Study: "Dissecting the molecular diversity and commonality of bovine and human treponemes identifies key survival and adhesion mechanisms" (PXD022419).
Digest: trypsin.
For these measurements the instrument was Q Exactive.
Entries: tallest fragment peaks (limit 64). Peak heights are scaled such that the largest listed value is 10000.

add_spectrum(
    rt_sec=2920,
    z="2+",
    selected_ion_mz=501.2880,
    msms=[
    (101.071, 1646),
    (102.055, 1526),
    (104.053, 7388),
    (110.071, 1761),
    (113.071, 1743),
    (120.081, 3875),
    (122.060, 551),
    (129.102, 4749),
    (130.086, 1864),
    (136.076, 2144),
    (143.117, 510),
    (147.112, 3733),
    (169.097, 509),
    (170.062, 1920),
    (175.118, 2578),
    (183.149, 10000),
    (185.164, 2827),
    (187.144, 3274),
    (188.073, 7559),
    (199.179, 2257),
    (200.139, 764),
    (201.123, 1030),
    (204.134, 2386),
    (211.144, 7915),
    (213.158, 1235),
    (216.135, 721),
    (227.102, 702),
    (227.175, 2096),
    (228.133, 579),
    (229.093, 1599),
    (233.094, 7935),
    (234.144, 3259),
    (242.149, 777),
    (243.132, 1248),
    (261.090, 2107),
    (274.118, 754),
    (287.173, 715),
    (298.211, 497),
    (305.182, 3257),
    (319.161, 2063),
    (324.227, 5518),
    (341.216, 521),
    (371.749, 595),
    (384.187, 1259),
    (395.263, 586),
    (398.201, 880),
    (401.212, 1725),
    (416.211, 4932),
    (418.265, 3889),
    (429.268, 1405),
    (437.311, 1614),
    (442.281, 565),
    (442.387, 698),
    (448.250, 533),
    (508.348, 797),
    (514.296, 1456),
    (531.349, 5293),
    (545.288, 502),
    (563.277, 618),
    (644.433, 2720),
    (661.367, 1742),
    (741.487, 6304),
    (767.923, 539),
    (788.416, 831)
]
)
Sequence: MEPIILASK (99%)
Elemental formula: C45H80N10O13S
Explained intensity: 43%
Cleavages seen: 7 of 8
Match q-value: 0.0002
Protein match: Nucleoside triphosphate pyrophosphatase (HMPREF9195_01889, A0AA87TEG2)
Peak assignments:
147.11,y1+
234.14,y2+
305.18,y3+
418.27,y4+
531.35,y5+
644.43,y6+
741.49,y7+
261.09,b2+
129.10,y1-H2O+
130.09,y1-NH3+
216.14,y2-H2O+
287.17,y3-H2O+
201.12,y4-NH3++
233.09,a2+
298.21,ILA internal
324.23,PII internal
437.31,PIIL internal
508.35,PIILA internal
102.06,imm. E
104.05,imm. M